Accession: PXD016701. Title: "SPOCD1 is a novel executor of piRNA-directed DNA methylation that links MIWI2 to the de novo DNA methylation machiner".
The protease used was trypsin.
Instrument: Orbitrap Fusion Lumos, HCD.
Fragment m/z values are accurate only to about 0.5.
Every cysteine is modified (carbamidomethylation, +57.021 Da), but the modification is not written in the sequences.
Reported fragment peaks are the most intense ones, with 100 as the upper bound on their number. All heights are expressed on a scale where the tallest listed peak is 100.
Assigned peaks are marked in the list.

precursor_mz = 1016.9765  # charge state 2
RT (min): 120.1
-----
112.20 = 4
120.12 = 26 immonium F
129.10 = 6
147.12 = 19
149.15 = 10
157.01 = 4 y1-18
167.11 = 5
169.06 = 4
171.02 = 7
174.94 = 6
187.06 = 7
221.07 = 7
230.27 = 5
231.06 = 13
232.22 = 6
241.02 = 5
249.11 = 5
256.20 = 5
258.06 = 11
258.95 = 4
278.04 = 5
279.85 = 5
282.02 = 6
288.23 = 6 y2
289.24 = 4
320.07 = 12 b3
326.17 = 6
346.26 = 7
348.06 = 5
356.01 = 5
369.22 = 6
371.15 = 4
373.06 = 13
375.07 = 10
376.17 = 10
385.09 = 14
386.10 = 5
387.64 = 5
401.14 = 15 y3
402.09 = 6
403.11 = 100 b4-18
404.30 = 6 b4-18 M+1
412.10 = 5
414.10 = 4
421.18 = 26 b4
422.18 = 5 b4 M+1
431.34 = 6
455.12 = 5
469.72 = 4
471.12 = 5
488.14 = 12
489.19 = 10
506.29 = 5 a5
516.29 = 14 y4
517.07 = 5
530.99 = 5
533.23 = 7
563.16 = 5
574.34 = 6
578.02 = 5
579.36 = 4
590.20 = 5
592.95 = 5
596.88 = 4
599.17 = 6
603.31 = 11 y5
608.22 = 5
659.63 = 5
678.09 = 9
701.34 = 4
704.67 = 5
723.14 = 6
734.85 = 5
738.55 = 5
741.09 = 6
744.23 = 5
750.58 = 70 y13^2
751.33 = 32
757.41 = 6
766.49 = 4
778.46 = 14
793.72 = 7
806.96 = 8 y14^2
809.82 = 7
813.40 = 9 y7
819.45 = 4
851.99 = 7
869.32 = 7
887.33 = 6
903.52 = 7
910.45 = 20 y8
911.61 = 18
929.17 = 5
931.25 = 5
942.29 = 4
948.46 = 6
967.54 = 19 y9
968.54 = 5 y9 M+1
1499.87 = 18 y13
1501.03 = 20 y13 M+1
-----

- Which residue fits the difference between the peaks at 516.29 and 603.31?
  The distance between the peaks is 87.02, which fits the residue mass of serine (S), 87.03.

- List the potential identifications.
  GDFTIPCDCGPPLSDLLR [very high]

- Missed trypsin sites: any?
  Missed cleavages: none.